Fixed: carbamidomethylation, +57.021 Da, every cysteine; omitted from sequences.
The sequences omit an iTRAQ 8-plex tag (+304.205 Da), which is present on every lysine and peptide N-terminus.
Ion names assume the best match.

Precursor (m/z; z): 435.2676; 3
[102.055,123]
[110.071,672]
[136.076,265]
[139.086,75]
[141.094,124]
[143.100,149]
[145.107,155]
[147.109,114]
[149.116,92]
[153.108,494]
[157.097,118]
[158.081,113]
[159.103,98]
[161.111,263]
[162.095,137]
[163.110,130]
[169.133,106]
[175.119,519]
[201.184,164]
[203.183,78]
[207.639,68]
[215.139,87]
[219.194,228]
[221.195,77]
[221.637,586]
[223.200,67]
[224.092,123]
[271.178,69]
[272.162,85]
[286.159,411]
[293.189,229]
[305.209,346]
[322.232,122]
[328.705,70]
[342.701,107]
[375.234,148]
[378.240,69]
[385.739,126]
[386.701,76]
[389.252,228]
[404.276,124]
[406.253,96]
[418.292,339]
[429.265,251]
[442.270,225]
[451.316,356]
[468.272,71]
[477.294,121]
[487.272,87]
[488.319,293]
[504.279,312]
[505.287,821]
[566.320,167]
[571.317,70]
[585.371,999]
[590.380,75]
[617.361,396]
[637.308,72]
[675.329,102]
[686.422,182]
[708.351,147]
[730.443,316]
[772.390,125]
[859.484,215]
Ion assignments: y1 +R at 175.119; y3 +TL at 389.252; y4 +V at 488.319; y5 +P at 585.371; y5(2+) at 293.189; y6 +T at 686.422; b2 +EA at 505.287; y2-17 at 271.178; a2 at 477.294; a3 at 590.380; p-18(3+) at 429.265; E immonium at 102.055
Assignment: EALTPVTLR (confidence 0.99)
Share of listed intensity explained: 29% | Cleavages seen: 6 of 8 | Source protein: isoleucine--tRNA ligase (PHATRDRAFT_17198, B7FRF4) | Location: 175-183 | Precursor neutral mass: 1302.781 Da

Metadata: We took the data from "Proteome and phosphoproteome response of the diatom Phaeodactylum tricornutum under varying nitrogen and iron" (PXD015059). Organism: Phaeodactylum tricornutum. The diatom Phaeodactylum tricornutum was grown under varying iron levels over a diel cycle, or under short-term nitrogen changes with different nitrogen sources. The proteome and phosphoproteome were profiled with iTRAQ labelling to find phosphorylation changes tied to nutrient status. Sample conditions: material: cells. Proteolysis: trypsin. Run on LTQ Orbitrap Velos.